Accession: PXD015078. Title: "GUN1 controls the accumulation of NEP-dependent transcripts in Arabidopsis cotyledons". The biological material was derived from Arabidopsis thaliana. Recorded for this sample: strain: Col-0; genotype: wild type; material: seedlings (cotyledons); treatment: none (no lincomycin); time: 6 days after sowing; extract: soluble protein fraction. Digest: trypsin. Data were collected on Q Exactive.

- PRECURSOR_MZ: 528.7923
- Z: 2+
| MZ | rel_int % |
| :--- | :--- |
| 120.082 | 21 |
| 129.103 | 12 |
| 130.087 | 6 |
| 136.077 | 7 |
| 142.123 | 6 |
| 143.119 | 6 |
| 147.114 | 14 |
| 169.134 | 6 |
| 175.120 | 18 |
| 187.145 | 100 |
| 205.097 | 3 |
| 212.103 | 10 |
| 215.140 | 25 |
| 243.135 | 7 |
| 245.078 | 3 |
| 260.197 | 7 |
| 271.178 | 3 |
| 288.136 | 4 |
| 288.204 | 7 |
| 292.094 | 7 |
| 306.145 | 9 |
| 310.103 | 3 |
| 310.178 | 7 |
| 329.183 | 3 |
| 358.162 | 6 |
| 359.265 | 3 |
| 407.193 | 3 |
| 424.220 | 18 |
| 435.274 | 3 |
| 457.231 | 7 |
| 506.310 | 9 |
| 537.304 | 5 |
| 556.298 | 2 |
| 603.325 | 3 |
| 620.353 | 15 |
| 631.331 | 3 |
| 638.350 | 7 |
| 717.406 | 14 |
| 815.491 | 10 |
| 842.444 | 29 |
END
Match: TIGFTINYK [high]
Mods: none
Formula: C50H77N11O14
Bond coverage: 6 of 8
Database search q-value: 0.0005
Peak labels: 187.145 a2; 842.444 y7; 215.140 b2; 120.082 imm. F; 424.220 y3; 147.114 y1; 129.103 y1-H2O; 306.145 internal-GFT; 638.350 y5; 310.178 y2; 136.077 imm. Y; 130.087 y1-NH3; 537.304 y4; 288.136 internal-GFT-H2O; 205.097 internal-GF; 329.183 internal-TIN; 407.193 y3-NH3